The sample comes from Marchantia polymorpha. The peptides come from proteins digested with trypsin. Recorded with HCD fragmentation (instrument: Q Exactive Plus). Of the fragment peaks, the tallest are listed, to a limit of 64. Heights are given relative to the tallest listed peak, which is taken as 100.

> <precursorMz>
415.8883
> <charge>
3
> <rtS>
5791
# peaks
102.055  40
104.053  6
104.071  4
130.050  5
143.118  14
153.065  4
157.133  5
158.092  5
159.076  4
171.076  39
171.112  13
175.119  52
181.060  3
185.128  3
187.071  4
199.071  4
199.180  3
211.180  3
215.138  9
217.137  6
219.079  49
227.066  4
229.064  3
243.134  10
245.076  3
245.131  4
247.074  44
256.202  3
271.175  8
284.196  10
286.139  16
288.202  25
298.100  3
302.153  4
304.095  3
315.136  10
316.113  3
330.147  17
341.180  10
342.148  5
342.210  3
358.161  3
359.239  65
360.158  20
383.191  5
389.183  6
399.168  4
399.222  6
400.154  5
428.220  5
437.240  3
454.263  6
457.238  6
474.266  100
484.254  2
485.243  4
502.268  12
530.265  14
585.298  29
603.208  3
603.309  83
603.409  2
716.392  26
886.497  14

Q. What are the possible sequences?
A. DMIGILEDAIR, probability 99%

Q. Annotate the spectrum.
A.
175.119,y1
288.202,y2
359.239,y3
474.266,y4
603.309,y5
716.392,y6
886.497,y8
247.074,b2
360.158,b3
530.265,b5
158.092,y1-17
271.175,y2-17
342.210,y3-17
457.238,y4-17
585.298,y5-18
229.064,b2-18
342.148,b3-18
399.168,b4-18
219.079,a2
502.268,a5
143.118,int. IG-28
157.133,int. AI-28
159.076,int. DA-28
171.112,int. IG
185.128,int. AI
187.071,int. DA
215.138,int. LE-28
217.137,int. MI-28
227.066,int. ED-18
243.134,int. LE
245.076,int. ED
245.131,int. MI
284.196,int. IGI
298.100,int. EDA-18
302.153,int. MIG
316.113,int. EDA
358.161,int. LED
102.055,immonium E
104.053,immonium M